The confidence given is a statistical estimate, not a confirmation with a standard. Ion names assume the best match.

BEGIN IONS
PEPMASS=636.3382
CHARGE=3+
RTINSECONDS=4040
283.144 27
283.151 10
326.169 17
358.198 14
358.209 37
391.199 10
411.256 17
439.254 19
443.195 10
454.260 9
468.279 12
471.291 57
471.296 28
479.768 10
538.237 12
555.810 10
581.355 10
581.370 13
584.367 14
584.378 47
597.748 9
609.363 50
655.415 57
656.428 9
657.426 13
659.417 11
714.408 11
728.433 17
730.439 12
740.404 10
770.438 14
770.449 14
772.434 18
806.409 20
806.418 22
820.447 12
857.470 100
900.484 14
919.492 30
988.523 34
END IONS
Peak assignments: 857.470 is y8; 471.291 is y4; 655.415 is y6; 609.363 is PEVLGL internal; 584.378 is y5; 358.209 is y3; 988.523 is y9; 919.492 is b8; 283.144 is a2; 806.409 is b7; 439.254 is PEVL internal; 326.169 is PEV internal; 770.438 is y7; 454.260 is y4-NH3
Rank 1: YFPEVLGLMSDAIINPK (0.99)
Formula: C89H139N19O25S | Theoretical neutral mass: 1905.9910 Da | Precursor error: +0.9 ppm | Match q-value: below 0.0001 | Precursor neutral mass: 1905.993 Da

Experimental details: The analysed material came from Chryseobacterium nematophagum. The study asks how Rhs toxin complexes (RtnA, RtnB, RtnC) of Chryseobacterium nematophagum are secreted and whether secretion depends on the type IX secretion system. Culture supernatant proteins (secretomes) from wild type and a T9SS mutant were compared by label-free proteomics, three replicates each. The sample: material: culture supernatant (secreted proteins); time: overnight culture; extract: TCA precipitation. Protease used: trypsin. Source instrument: timsTOF HT.